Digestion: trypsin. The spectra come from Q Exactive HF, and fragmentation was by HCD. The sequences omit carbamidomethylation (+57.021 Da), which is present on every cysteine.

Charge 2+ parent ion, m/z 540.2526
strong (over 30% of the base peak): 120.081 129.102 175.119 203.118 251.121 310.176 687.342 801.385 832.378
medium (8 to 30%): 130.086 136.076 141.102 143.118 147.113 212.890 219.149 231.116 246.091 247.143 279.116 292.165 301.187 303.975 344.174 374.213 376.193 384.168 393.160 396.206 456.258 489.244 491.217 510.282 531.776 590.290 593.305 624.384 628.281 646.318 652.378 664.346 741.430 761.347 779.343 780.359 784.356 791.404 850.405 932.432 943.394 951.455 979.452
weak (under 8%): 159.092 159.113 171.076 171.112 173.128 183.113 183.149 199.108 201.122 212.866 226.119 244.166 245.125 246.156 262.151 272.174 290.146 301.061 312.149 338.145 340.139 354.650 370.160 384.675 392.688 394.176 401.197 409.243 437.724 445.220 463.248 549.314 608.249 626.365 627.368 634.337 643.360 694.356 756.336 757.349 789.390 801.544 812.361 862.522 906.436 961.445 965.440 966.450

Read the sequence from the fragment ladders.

From precursor m/z 540.2526 and charge 2+, the neutral mass comes to 1078.491 Da.

The y ladder begins at 19.018 (water plus a proton) and is read from the C-terminus:
y1 175.119: +156.101 = R
y2 246.156: +71.037 = A
y3 374.213: +128.057 = Q
y4 489.244: +115.031 = D
y5 590.290: +101.046 = T
y6 687.342: +97.052 = P
y7 801.385: +114.043 = N
y8 932.432: +131.047 = M
Between the last y ion and the whole peptide (MH+): 147.07 = F

We read the b series from the N-terminus, starting from a proton (1.007):
b2 279.116: +278.109 = a gap that fits D + Y, or F + M (order open)
b3 393.160: +114.044 = N

The peptide FMNPTDQAR is the match, with a theoretical mass of 1078.487 Da.

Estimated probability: 0.99
What each peak is:
- y1 +R, 175.119
- y2 +A, 246.156
- y3 +Q, 374.213
- y4 +D, 489.244
- y4^2, 245.125
- y5 +T, 590.290
- y6 +P, 687.342
- y6^2, 344.174
- y7 +N, 801.385
- y7^2, 401.197
- y8 +M, 932.432
- b2 +FM, 279.116
- b3 +N, 393.160
- y7-17, 784.356
- y7-17^2, 392.688
- a2, 251.121
- immonium F, 120.081